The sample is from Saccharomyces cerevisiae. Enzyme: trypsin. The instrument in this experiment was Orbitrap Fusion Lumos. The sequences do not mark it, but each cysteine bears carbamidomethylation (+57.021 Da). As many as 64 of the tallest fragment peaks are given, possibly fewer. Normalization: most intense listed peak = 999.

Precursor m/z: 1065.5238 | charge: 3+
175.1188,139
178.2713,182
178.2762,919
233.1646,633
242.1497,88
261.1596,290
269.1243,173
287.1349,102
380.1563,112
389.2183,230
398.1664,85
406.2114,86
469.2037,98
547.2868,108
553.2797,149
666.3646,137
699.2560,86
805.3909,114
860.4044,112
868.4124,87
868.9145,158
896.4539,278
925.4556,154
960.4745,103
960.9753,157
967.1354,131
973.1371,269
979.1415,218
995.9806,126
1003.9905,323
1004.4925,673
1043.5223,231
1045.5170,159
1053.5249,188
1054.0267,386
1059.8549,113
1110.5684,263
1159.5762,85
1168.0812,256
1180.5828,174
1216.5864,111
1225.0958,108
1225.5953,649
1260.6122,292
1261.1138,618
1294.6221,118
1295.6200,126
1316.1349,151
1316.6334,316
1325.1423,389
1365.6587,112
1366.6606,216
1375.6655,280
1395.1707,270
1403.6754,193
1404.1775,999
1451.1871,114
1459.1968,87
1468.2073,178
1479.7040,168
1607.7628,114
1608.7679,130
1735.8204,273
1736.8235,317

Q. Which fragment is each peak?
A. 896.4539 (y7+), 1043.5223 (y8+), 1180.5828 (y9+), 1294.6221 (y10+), 1365.6587 (y11+), 1479.7040 (y12+), 1607.7628 (y13+), 1735.8204 (y14+), 868.4124 (y14++), 960.4745 (y16++), 1003.9905 (y17++), 1053.5249 (y18++), 1225.0958 (y21++), 1260.6122 (y22++), 1403.6754 (y25++), 261.1596 (b2+), 389.2183 (b3+), 547.2868 (b5+), 1395.1707 (b25++), 1216.5864 (y21-NH3++), 1316.1349 (y23-NH3++), 1366.6606 (y24-NH3++), 1459.1968 (y26-NH3++), 233.1646 (a2+), 1059.8549 (prec-NH3+++), 868.9145 (y14++ isotope), 960.9753 (y16++ isotope), 1004.4925 (y17++ isotope), 1054.0267 (y18++ isotope), 1261.1138 (y22++ isotope), 1295.6200 (y10+ isotope), 1316.6334 (y23-NH3++ isotope), 1608.7679 (y13+ isotope), 1736.8235 (y14+ isotope)

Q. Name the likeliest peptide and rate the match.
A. FLQGTQADDLVSAIQQNANHFTELFCRA - high

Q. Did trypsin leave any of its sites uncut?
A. Missed sites: 1, after R27.

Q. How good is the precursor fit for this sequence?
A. Computed m/z 1065.5156, giving +7.7 ppm error.